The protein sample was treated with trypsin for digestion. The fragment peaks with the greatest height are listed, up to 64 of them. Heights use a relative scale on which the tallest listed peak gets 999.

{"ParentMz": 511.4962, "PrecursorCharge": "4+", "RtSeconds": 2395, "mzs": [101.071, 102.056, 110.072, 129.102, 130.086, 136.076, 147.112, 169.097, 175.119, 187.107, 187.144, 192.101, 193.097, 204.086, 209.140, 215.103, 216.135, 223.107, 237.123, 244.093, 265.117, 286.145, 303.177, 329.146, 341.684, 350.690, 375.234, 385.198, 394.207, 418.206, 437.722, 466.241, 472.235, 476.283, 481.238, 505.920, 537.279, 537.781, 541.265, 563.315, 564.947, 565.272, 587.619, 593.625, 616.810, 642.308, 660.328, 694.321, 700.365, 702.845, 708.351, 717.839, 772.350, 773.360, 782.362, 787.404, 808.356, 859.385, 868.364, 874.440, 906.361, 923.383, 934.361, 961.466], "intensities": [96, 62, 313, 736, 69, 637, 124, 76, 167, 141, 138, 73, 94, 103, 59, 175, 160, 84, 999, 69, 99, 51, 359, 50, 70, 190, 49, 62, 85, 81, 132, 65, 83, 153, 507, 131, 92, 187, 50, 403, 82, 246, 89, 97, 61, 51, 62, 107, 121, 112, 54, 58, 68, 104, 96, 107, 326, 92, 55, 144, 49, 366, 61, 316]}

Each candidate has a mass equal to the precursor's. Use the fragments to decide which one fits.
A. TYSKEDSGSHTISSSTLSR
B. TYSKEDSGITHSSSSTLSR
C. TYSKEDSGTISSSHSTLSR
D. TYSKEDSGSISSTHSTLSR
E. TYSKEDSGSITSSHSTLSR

Answer: C

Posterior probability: 99%
Ions assigned: imm(E) (102.056); imm(H) (110.072); imm(Y) (136.076); y1 (175.119); int SK (216.135); a2 (237.123); b2 (265.117); y6-H2O^2+ (341.684); y6^2+ (350.690); y3 (375.234); y7-H2O^2+ (385.198); y7^2+ (394.207); y8^2+ (437.722); y9-H2O^2+ (472.235); y4 (476.283); y9^2+ (481.238); y10^2+ (537.781); y5 (563.315); y17^3+ (593.625); y12^2+ (616.810); y13^2+ (660.328); y6 (700.365); y14^2+ (717.839); y15-H2O^2+ (773.360); y15^2+ (782.362); y7 (787.404); b8 (868.364); y8 (874.440); y9 (961.466)